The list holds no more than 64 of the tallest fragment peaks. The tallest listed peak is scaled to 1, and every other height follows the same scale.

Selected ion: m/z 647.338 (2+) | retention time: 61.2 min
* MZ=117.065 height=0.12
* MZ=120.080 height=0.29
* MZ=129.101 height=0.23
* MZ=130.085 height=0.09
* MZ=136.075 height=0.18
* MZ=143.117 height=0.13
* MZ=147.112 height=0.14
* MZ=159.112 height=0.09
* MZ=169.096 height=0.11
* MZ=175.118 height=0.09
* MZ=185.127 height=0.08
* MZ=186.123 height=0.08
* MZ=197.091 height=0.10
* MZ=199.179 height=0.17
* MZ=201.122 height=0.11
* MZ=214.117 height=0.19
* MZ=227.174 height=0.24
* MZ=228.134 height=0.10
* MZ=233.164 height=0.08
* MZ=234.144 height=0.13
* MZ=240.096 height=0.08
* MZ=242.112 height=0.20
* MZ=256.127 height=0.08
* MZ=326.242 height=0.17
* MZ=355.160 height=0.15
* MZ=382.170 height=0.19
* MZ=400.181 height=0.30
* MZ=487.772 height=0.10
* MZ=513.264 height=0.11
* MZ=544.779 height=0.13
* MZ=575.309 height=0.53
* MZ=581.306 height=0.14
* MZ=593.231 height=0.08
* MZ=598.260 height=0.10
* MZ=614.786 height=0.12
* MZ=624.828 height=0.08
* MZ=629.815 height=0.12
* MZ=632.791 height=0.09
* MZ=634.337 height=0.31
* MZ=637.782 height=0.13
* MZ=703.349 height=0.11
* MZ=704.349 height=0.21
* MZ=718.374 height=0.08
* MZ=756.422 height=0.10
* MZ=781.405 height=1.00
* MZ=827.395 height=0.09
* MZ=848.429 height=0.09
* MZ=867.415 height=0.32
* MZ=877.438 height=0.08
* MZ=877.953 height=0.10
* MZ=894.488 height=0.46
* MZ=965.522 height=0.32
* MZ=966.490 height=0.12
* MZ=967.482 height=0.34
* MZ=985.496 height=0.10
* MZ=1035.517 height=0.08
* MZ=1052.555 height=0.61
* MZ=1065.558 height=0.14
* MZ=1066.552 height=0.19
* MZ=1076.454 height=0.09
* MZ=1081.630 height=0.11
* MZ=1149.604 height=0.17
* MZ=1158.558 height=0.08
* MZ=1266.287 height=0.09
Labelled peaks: y1 at 147.112, y2 at 234.144, y6 at 634.337, y7 at 781.405, y8 at 894.488, y9 at 965.522, y10 at 1052.555, y11 at 1149.604, y11++ at 575.309, b2 at 242.112, b4 at 400.181, b5 at 513.264, y1-H2O at 129.101, y1-NH3 at 130.085, b4-H2O at 382.170, a1 at 117.065, a2 at 214.117, AI internal at 185.127, LS internal at 201.122, PSA internal at 256.127, imm F at 120.080
Match: [+57.0215]-SPSAIFSAELSK
Est. probability: 80%
Other contenders: something else (prob. 20%)

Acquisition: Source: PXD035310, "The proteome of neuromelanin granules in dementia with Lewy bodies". The sample under study is from Homo sapiens. The proteins were cleaved with trypsin. Instrument: Orbitrap Fusion Lumos; fragmentation: HCD.